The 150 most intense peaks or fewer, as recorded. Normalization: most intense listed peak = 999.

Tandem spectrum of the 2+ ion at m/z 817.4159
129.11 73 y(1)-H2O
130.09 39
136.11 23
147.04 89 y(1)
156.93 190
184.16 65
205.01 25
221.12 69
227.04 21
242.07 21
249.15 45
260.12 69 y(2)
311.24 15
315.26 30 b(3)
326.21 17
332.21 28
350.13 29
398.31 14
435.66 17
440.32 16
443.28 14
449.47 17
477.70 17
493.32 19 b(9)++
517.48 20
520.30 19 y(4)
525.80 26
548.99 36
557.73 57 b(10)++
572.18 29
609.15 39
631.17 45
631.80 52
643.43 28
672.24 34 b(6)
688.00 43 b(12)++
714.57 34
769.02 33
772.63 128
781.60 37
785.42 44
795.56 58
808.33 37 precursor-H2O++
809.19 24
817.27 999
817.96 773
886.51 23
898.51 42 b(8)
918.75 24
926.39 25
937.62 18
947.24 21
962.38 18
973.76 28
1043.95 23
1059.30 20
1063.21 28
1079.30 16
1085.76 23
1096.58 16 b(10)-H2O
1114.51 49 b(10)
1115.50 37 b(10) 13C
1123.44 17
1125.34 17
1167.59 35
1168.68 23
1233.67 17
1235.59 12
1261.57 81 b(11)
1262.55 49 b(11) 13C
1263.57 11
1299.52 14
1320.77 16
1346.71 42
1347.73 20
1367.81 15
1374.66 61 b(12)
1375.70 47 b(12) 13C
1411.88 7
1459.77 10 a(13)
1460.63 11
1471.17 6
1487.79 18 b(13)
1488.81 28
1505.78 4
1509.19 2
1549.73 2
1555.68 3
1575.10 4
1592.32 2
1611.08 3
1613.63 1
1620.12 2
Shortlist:
1) TGRPMEPESEFIIK [secure]
Modified residues: none; Chemical formula: C72H116N18O23S; Cleavages seen: 8 of 13

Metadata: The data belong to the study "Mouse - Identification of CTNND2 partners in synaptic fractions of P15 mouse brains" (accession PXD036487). Taxon: Mus musculus. Conditions of this sample: strain: Swiss; material: brain synaptic membrane fraction; time: postnatal day 15. Digestion protease: trypsin. Fragment spectra were generated by HCD and measured on Orbitrap Fusion. Fragments were measured at unit resolution, so match them within 0.5 m/z.